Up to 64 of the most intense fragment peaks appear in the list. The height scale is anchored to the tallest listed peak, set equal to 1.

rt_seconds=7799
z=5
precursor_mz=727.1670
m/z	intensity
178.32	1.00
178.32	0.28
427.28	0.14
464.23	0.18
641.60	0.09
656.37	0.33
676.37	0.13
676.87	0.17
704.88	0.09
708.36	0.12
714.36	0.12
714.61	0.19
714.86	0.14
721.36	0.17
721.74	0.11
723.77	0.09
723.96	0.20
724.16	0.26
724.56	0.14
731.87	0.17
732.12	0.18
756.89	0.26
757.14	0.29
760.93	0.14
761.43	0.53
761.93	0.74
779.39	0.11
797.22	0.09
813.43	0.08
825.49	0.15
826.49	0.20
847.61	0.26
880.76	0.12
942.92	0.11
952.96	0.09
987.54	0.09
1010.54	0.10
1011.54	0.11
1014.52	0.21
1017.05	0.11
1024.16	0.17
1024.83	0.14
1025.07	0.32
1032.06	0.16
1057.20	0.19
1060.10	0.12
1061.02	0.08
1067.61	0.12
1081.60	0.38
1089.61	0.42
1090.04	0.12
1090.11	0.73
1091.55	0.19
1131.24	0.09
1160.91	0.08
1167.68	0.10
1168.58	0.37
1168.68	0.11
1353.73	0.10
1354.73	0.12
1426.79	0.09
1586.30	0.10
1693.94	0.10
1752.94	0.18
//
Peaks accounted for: 464.23 (z4), 708.36 (y6), 721.36 (c13++), 756.89 (c14++), 779.39 (y7), 813.43 (c15++), 1057.20 (c29+++), 1061.02 (z19++)
Best hit: HRPVGLGIM(+15.99)GFQDALYLQHIPYGSDAAVEFADK
Posterior probability: 0.60
Close rivals: none in contention
Measured neutral mass: 3630.799 Da

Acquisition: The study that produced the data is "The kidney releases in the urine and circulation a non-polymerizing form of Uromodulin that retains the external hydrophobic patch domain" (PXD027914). The peptides result from digestion with trypsin. Fragmentation used: EThcD.